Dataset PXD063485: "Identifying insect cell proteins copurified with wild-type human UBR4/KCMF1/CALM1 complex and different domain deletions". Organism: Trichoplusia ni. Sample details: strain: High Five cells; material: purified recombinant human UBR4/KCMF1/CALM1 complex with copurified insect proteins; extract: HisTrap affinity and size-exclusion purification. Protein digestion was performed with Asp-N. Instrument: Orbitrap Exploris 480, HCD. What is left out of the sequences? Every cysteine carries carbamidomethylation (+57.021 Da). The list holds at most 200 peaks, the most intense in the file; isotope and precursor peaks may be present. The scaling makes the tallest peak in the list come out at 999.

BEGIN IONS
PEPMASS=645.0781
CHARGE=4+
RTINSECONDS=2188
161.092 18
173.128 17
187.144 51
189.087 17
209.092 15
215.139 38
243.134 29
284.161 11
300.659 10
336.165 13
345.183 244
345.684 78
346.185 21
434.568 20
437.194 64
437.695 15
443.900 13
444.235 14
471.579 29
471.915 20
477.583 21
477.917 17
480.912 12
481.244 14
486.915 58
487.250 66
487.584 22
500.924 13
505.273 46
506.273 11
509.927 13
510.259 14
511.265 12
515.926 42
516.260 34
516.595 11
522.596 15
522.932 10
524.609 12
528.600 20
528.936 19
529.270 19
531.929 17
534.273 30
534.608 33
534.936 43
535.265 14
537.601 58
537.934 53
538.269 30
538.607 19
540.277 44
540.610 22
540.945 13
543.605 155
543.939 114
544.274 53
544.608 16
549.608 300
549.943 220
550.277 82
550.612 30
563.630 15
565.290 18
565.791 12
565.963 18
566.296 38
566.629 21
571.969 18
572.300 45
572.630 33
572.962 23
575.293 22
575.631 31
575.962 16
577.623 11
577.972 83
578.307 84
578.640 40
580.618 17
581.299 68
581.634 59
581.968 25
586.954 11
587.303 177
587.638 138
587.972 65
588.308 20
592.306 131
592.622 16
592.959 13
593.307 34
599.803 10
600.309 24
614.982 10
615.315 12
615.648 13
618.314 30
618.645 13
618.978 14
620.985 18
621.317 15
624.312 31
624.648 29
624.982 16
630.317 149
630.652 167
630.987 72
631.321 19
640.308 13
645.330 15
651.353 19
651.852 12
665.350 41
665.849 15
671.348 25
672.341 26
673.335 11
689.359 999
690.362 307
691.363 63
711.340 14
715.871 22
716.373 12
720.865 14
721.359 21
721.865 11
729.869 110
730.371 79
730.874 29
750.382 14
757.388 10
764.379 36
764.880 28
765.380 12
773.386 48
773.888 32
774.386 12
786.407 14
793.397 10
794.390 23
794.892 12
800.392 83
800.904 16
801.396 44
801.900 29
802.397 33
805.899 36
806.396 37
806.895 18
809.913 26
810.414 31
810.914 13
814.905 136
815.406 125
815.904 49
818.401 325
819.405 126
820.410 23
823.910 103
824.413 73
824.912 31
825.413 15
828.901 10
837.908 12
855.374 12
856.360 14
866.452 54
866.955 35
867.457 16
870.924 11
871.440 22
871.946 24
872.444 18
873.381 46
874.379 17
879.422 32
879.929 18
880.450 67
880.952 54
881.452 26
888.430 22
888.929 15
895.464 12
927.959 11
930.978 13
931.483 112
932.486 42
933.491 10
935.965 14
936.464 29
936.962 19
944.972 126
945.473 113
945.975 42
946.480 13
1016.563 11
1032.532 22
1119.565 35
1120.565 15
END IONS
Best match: DRRNESDKKSIESTIEPSSRTAA
Confidence: 0.99
Mods: none | Formula: C103H177N35O42 | Theoretical neutral mass: 2576.2790 Da | Mass error: +1.7 ppm | Backbone bonds with an ion: 13 of 22 | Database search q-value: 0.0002 | From protein: Protein PRRC2C-like (LOC113493000, A0A7E5VE28) | Protein positions: 701-723 | Measured neutral mass: 2576.283 Da
Labelled peaks: 689.359 -> y7, 818.401 -> y8, 690.362 -> y7 isotope, 549.608 -> b14+++, 345.183 -> y7++, 549.943 -> b14+++ isotope, 587.303 -> b15+++, 630.652 -> b16+++ isotope, 630.317 -> b16+++, 587.638 -> b15+++ isotope, 814.905 -> b14-H2O++, 592.306 -> y6, 944.972 -> b16++, 819.405 -> y8 isotope, 815.406 -> b14-H2O++ isotope, 945.473 -> b16++ isotope, 931.483 -> y9, 729.869 -> b12++, 823.910 -> b14++, 800.392 -> y8-H2O, 550.277 -> b14+++ 2nd isotope, 730.371 -> b12++ isotope, 345.684 -> y7++ isotope, 824.413 -> b14++ isotope, 630.987 -> b16+++ 2nd isotope, 880.450 -> b15++, 487.250 -> b12+++ isotope, 587.972 -> b15+++ 2nd isotope, 437.194 -> b7++, 691.363 -> y7 2nd isotope, 486.915 -> b12+++, 880.952 -> b15++ isotope, 187.144 -> internal TI-CO, 815.904 -> b14-H2O++ 2nd isotope, 773.386 -> b13++, 873.381 -> b7, 505.273 -> y5, 801.396 -> y8-H2O isotope, 932.486 -> y9 isotope, 515.926 -> b13+++, 945.975 -> b16++ 2nd isotope, 665.350 -> b11++, 215.139 -> internal TI, 764.379 -> b13-H2O++, 1119.565 -> y11, 516.260 -> b13+++ isotope, 593.307 -> y6 isotope, 802.397 -> y8-H2O 2nd isotope, 773.888 -> b13++ isotope, 824.912 -> b14++ 2nd isotope, 550.612 -> b14+++ 3rd isotope, 538.269 -> y20++++, 936.464 -> b16-NH3++, 730.874 -> b12++ 2nd isotope, 243.134 -> internal IE, 764.880 -> b13-H2O++ isotope, 881.452 -> b15++ 2nd isotope, 671.348 -> y7-H2O, 600.309 -> internal PSSRTA, 871.946 -> b15-H2O++ isotope, 820.410 -> y8 2nd isotope, 871.440 -> b15-H2O++, 487.584 -> b12+++ 2nd isotope, 1032.532 -> y10, 721.359 -> b12-NH3++, 346.185 -> y7++ 2nd isotope, 588.308 -> b15+++ 3rd isotope, 936.962 -> b16-NH3++ isotope, 631.321 -> b16+++ 3rd isotope, 529.270 -> internal PSSRT, 565.290 -> b9++, 161.092 -> y2, 872.444 -> b15-H2O++ 2nd isotope, 874.379 -> b7 isotope, 189.087 -> internal ST, 437.695 -> b7++ isotope, 1120.565 -> y11 isotope, 825.413 -> b14++ 3rd isotope, 665.849 -> b11++ isotope, 720.865 -> b12-H2O++, 444.235 -> b11+++ isotope, 856.360 -> b7-NH3, 935.965 -> b16-H2O++, 443.900 -> b11+++, 946.480 -> b16++ 3rd isotope, 336.165 -> b5++, 765.380 -> b13-H2O++ 2nd isotope, 855.374 -> b7-H2O, 774.386 -> b13++ 2nd isotope, 565.791 -> b9++ isotope, 516.595 -> b13+++ 2nd isotope, 506.273 -> y5 isotope, 721.865 -> b12-NH3++ isotope, 933.491 -> y9 2nd isotope, 599.803 -> b10-H2O++